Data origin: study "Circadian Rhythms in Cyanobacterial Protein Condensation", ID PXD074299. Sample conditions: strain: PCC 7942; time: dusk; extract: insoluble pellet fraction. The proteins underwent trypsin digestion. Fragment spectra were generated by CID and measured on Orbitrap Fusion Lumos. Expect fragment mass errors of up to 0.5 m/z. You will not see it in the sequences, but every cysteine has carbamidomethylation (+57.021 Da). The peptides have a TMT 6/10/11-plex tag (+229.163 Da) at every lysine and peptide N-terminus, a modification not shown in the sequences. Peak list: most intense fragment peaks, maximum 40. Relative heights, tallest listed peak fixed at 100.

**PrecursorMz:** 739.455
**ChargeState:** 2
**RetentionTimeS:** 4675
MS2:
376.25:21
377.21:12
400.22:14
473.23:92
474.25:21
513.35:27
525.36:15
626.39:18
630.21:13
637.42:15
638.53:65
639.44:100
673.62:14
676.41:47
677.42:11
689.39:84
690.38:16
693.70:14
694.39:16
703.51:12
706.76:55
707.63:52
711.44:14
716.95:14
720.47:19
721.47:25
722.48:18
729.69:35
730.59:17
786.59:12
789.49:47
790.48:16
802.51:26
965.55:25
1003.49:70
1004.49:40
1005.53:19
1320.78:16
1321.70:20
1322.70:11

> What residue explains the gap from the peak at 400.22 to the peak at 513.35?
Gap 113.13: leucine or isoleucine (L/I), residue mass 113.08.

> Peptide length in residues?
9 residues in total.

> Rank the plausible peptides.
GLLYLPSEK
Est. probability: 0.99

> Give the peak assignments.
y1 at 376.25; b2 at 400.22; b3 at 513.35; b4 at 676.41; b4 13C at 677.42; y4 at 689.39; y4 13C at 690.38; b5 at 789.49; b5 13C at 790.48; y5 at 802.51; y6 at 965.55